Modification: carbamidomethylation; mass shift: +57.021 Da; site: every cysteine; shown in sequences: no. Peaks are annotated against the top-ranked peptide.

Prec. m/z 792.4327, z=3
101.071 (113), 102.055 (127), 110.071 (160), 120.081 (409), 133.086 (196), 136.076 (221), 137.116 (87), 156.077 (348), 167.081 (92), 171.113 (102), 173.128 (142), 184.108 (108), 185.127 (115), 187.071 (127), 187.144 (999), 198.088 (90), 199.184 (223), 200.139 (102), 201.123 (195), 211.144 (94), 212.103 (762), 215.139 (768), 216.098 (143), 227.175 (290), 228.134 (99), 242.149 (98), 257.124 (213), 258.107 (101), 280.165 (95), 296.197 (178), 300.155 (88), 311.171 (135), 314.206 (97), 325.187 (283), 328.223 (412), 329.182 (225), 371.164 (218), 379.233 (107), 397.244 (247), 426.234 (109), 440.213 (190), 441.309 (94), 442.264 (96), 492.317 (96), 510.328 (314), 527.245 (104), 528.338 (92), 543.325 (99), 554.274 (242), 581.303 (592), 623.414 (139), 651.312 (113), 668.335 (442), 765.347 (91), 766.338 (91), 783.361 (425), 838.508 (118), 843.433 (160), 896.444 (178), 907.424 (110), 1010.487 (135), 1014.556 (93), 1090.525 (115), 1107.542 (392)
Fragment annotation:
ion	m/z
y1 +H	156.077
y2 +T	257.124
y3 +N	371.164
y5 +PL	581.303
y6 +S	668.335
y7 +D	783.361
y8 +I	896.444
y9 +N	1010.487
y10 +P	1107.542
y10^2+	554.274
b2 +TI	215.139
b3 +L	328.223
b4 +L	441.309
b5 +S	528.338
y6-17	651.312
y7-18	765.347
y7-17	766.338
y8-17^2+	440.213
y10-17	1090.525
b5-18	510.328
b6-18	623.414
b8-18	838.508
a2	187.144
int. LG	171.113
int. LS-28	173.128
int. PN-28	184.108
int. GE	187.071
int. QS-18	198.088
int. NI-28	200.139
int. LS	201.123
int. PL	211.144
int. PN	212.103
int. QS	216.098
int. IL	227.175
int. NI	228.134
int. IQ	242.149
int. LLS-18	296.197
int. LGE	300.155
int. SIQ-18	311.171
int. LLS	314.206
int. PNI	325.187
int. SIQ	329.182
int. PLNT	426.234
int. LSIQ	442.264
int. PNIDS	527.245
Q immonium	101.071
E immonium	102.055
H immonium	110.071
Peptide matches:
1. TILLSIQSLLGEPNIDSPLNTH [99%]
Molecular formula: C105H175N27O35
Monoisotopic mass: 2374.2744 Da
Mass error: +0.8 ppm
Cleavages seen: 13 of 21
Protein match: Ubiquitin-conjugating enzyme E2 C (UBE2C, O00762)
Protein positions: 130-151
Organism: Homo sapiens
Neutral mass: 2374.276 Da

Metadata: The sample originates from Homo sapiens. Ions fragmented via HCD.